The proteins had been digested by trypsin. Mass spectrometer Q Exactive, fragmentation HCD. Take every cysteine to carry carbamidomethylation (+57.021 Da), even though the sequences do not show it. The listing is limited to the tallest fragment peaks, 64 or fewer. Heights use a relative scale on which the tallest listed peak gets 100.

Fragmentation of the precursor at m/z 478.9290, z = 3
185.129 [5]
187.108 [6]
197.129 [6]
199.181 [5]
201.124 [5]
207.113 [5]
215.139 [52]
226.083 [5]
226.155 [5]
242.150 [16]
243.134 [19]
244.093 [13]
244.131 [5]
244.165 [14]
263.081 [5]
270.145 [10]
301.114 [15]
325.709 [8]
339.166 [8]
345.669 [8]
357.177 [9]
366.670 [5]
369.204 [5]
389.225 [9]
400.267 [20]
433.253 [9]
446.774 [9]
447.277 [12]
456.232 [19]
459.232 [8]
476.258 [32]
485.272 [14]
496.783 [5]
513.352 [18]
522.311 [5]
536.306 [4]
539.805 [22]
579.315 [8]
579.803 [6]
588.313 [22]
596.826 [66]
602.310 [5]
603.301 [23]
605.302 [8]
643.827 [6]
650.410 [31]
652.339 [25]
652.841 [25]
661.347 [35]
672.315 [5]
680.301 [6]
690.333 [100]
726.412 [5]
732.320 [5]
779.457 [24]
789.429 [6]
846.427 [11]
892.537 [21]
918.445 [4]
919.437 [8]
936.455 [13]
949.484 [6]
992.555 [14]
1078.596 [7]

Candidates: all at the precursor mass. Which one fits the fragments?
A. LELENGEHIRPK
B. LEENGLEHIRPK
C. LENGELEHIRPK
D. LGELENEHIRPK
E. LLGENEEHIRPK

Answer: C, LENGELEHIRPK.

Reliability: 99%
Peak labels:
- y10++, 596.826
- a2+, 215.139
- y11++, 661.347
- y5+, 650.410
- y11-H2O++ isotope, 652.841
- y11-H2O++, 652.339
- y6+, 779.457
- y9++, 539.805
- y10-NH3++, 588.313
- y7+, 892.537
- y3+, 400.267
- b2+, 243.134
- y4+, 513.352
- int(ENG), 301.114
- y2+, 244.165
- int(EN), 244.093
- b3+, 357.177
- y7++, 446.774
- b3-H2O+, 339.166
- y5++, 325.709
- y9+, 1078.596
- int(EN-H2O), 226.083
- y2-H2O+, 226.155